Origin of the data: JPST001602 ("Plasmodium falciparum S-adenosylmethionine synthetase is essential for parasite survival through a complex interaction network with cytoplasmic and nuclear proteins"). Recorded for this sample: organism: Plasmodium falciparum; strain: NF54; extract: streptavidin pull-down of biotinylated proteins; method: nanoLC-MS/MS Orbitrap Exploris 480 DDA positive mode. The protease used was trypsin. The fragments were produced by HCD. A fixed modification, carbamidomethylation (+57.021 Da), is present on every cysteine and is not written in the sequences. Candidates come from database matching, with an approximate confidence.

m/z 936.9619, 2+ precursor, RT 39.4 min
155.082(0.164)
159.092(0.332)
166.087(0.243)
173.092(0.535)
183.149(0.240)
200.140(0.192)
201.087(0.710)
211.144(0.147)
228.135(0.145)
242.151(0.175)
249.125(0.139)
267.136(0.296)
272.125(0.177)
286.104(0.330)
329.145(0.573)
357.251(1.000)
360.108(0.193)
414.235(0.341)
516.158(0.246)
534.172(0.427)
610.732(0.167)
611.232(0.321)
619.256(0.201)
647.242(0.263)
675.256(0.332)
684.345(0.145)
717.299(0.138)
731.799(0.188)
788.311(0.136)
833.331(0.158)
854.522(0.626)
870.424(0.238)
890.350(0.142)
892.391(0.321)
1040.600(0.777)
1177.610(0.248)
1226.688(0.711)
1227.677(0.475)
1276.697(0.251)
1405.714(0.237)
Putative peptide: SSEDDIWWGNVNIPIK, 90%
Mods: none
Elemental formula: C85H125N21O27
Theoretical neutral mass: 1871.9054 Da
Backbone bonds with an ion: 5 of 15
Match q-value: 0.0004
Observed mass: 1871.909 Da
Residues whose order the peaks leave open: S1-D5, G9-I13, P14-K16
Peak assignments: 357.251 (y3) | 854.522 (y8) | 1040.600 (y9) | 1226.688 (y10) | 534.172 (b5) | 647.242 (b6) | 833.331 (b7) | 286.104 (b3-H2O) | 516.158 (b5-H2O) | 360.108 (EDD internal) | 159.092 (imm(W))